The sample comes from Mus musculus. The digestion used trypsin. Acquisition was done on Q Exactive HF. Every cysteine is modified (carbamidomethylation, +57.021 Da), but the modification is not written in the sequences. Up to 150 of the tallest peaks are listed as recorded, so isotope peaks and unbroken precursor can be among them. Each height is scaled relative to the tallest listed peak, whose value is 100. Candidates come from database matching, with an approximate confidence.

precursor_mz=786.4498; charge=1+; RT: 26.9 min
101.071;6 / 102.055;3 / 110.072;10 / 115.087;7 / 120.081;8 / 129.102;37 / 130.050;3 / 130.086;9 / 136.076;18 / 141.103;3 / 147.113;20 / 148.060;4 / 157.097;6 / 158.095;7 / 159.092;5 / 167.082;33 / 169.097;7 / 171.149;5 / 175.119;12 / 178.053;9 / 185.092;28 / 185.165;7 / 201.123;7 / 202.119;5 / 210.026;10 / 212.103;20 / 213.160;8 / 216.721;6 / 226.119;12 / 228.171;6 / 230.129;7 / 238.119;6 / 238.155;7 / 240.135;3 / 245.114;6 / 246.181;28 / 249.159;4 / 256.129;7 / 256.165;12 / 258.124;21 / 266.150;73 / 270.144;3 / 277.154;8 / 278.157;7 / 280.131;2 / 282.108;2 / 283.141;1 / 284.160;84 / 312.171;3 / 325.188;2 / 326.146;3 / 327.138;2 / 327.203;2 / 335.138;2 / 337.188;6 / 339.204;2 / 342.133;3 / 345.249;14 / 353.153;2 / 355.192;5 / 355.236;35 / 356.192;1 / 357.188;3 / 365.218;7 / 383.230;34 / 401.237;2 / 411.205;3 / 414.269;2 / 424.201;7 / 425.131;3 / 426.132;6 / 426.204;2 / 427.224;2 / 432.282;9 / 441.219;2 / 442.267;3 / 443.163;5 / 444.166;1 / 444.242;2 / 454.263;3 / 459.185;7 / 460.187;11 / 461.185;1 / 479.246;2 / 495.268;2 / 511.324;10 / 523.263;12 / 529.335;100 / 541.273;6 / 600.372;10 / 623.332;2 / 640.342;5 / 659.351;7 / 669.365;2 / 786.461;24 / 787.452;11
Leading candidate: WAPSVVK (0.99)
PTMs: none; Theoretical neutral mass: 785.4436 Da; Precursor mass error: -1.3 ppm; Share of listed intensity explained: 51%; Backbone bonds with an ion: 6 of 6; Stretches of unproven order: none
Assignments: 147.113 y1+; 246.181 y2+; 345.249 y3+; 432.282 y4+; 529.335 y5+; 600.372 y6+; 258.124 b2+; 541.273 b5+; 640.342 b6+; 129.102 y1-H2O+; 228.171 y2-H2O+; 414.269 y4-H2O+; 511.324 y5-H2O+; 424.201 b4-H2O+; 523.263 b5-H2O+; 230.129 a2+; 238.119 internal-APS-H2O; 256.129 internal-APS; 266.150 internal-PSV-H2O; 284.160 internal-PSV; 383.230 internal-PSVV; 159.092 W immonium